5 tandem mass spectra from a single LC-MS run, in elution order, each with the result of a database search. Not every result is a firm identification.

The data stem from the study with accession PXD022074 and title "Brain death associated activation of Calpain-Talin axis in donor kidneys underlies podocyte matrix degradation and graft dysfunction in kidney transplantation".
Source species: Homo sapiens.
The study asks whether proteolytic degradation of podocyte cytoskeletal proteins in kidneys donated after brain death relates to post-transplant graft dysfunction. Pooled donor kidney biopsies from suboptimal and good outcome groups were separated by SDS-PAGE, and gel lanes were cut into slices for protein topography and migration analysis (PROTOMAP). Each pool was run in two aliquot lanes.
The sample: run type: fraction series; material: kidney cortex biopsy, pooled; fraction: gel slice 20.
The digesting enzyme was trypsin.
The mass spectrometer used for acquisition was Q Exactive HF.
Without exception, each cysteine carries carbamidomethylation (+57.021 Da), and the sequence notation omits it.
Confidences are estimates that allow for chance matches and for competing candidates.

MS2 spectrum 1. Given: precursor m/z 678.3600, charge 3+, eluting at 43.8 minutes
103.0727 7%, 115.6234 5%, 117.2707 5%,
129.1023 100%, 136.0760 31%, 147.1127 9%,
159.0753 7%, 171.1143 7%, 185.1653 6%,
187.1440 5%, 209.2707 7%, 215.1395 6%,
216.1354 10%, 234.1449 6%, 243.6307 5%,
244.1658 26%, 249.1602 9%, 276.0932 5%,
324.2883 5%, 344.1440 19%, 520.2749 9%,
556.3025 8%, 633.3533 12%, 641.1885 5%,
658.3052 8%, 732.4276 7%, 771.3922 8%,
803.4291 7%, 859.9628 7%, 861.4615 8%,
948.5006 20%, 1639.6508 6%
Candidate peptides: {"GEKLDDLVSKSEVLGTQSK": 0.90}
Peak annotations:
y1-H2O+	129.1023
y9+	948.5006
int. LDD	344.1440
y6+	633.3533
y2-H2O+	216.1354
y5+	520.2749
y1+	147.1127
b6+	658.3052
b7+	771.3922
y8+	861.4615
a2+	159.0753
y16++	859.9628
y7+	732.4276
y15++	803.4291
y2+	234.1449

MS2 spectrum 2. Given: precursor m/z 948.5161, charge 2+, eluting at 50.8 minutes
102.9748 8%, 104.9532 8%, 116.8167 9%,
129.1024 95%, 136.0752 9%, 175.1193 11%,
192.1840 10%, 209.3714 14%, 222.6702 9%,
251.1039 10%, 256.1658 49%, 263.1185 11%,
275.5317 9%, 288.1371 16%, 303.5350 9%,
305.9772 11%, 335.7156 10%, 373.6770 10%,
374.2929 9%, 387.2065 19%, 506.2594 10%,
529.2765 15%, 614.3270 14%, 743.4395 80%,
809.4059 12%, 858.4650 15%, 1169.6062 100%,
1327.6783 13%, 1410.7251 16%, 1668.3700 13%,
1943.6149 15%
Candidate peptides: {"VVGMVGALPVDDPTLREK": 0.90}
Peak annotations:
y10+	1169.6062
y1-H2O+	129.1024
y6+	743.4395
b3+	256.1658
b4+	387.2065
int. VGM	288.1371
y7+	858.4650
b7+	614.3270

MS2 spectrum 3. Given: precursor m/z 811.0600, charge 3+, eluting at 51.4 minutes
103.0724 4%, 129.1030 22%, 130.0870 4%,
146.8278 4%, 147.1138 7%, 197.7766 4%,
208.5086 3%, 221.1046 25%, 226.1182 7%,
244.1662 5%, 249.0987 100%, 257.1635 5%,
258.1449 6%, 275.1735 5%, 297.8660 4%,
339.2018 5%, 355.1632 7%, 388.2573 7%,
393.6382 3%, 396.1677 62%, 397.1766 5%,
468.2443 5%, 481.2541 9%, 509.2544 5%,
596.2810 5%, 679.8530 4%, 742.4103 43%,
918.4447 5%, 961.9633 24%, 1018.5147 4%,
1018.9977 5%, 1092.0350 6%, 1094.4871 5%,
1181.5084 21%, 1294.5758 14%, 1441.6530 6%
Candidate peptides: {"[Gln->pyro-Glu]-QHFISFDTDRSGTVDPQELQK": 0.90}
Peak annotations:
b2+	249.0987
b3+	396.1677
y6+	742.4103
a2+	221.1046
y17++	961.9633
y1-H2O+	129.1030
a4+	481.2541
y3+	388.2573
y1+	147.1138
int. PQE	355.1632
int. PQ	226.1182
y19++	1092.0350
y2-NH3+	258.1449
y2-H2O+	257.1635
y16++	918.4447
b4+	509.2544
int. PQEL	468.2443
y2+	275.1735
b5+	596.2810
y1-NH3+	130.0870
y18++	1018.5147

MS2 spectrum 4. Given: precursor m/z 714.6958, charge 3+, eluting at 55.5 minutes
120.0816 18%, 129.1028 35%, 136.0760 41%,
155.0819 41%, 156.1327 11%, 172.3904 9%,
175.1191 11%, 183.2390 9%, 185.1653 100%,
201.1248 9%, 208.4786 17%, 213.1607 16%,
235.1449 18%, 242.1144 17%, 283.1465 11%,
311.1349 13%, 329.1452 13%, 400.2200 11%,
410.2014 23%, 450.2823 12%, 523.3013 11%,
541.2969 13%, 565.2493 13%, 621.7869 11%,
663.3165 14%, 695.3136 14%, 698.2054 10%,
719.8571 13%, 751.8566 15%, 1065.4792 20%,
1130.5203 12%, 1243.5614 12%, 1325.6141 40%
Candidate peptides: {"VLPGSSVLFLCDM[Oxidation]QEKFR": 0.90}
Peak annotations:
a2+	185.1653
y8-CH4SO+	1065.4792
F immonium	120.0816
int. PGS	242.1144
b2+	213.1607
y11++	751.8566
y10++	695.3136
y10-CH4SO++	663.3165
y11-CH4SO++	719.8571
y8++	565.2493
int. PGSS	329.1452
b6+	541.2969
y3+	450.2823
y1+	175.1191
y9++	621.7869

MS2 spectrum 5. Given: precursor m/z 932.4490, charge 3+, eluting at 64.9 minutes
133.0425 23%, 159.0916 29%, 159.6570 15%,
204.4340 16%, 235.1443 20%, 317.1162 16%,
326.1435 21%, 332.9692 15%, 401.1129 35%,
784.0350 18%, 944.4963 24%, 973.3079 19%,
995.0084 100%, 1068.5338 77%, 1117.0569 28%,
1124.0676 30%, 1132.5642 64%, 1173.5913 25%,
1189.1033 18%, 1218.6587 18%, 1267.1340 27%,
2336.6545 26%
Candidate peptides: {"EECLQFTANALALAMERDGSSGGVIR": 0.60}
Peak annotations:
y20++	995.0084
y21++	1068.5338
y11+	1132.5642
b3-H2O+	401.1129
y22-NH3++	1124.0676
y19++	944.4963
C(cam) immonium	133.0425
y23++	1189.1033